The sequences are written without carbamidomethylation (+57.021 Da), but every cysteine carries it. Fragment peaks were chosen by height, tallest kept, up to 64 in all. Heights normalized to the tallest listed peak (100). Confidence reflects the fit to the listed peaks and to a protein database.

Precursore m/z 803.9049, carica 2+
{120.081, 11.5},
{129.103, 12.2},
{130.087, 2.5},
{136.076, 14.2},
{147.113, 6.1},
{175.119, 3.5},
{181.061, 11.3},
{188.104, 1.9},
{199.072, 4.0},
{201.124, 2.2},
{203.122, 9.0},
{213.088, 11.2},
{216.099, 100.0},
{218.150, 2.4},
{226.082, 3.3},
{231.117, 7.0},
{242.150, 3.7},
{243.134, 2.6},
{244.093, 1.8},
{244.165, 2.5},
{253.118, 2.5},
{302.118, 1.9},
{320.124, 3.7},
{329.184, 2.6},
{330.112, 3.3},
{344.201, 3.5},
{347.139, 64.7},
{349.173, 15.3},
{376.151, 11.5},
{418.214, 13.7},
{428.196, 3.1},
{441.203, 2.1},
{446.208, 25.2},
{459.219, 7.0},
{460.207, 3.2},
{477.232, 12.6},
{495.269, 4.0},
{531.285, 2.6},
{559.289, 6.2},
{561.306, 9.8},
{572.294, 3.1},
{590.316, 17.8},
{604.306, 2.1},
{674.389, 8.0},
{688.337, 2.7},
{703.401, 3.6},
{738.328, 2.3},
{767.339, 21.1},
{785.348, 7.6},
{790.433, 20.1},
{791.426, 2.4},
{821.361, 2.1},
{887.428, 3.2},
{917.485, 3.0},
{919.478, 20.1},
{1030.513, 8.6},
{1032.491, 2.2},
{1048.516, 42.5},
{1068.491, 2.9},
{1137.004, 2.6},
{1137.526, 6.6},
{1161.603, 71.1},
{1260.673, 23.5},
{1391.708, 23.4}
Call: SQMVIEESILQSDK (0.99)
Modified residues: none; Elemental formula: C67H115N17O26S; Monoisotopic mass: 1605.7920 Da; Protein match: Guanylate-binding protein 6 (GBP6, Q6ZN66); Protein's organism: Homo sapiens; Precursor neutral mass: 1605.795 Da; Residues whose order the peaks leave open: S1-Q2, S12-D13
Marked peaks: 216.099: b2+, 1161.603: y10+, 347.139: b3+, 1048.516: y9+, 446.208: b4+, 1260.673: y11+, 1391.708: y12+, 919.478: y8+, 790.433: y7+, 590.316: y5+, 349.173: y3+, 418.214: a4+, 477.232: y4+, 129.103: y1-H2O+, 203.122: internal-MV-CO, 1030.513: y9-H2O+, 231.117: internal-MV, 459.219: y4-H2O+, 559.289: b5+, 147.113: y1+, 199.072: b2-NH3+, 242.150: internal-LQ, 703.401: y6+, 344.201: internal-MVI, 330.112: b3-NH3+, 460.207: y4-NH3+, 428.196: b4-H2O+, 688.337: b6+, 329.184: internal-LQS, 243.134: internal-IE, 130.087: y1-NH3+, 201.124: internal-SI, 188.104: a2+

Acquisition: Organism(s): Homo sapiens. Fragmented using HCD.